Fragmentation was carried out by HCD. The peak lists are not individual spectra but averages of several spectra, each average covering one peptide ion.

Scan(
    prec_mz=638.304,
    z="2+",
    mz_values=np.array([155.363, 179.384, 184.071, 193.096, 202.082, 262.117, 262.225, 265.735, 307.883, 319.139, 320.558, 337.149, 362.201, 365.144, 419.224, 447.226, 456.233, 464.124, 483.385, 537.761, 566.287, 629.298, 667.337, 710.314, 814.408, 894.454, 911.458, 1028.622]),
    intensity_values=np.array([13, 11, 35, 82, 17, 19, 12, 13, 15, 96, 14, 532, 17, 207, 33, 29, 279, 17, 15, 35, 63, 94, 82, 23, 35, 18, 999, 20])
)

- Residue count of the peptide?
  13 residues.

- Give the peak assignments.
  362.201 = y4, 419.224 = y5, 566.287 = y6, 667.337 = y7, 814.408 = y8, 911.458 = y9, 456.233 = y9++, 537.761 = y10++, 202.082 = b3, 365.144 = b4, 710.314 = b7, 447.226 = y9-H2O++, 184.071 = b3-H2O, 337.149 = a4, 629.298 = p-H2O++, 262.117 = internal FGG, 319.139 = internal FGGG

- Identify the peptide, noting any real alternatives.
  GSGYPFTFGGGTK
Probability correct: 99%
Alternative assignments: -

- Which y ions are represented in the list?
  y4, y5, y6, y7, y8, y9 and y10.

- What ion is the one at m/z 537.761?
  You are looking at y10++ at m/z 537.761, which corresponds to the last 10 residues (YPFTFGGGTK), charge 2+.

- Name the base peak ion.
  That's y9 at m/z 911.458, in other words the last 9 residues (PFTFGGGTK), charge 1+.

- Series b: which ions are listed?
  b3, b4 and b7.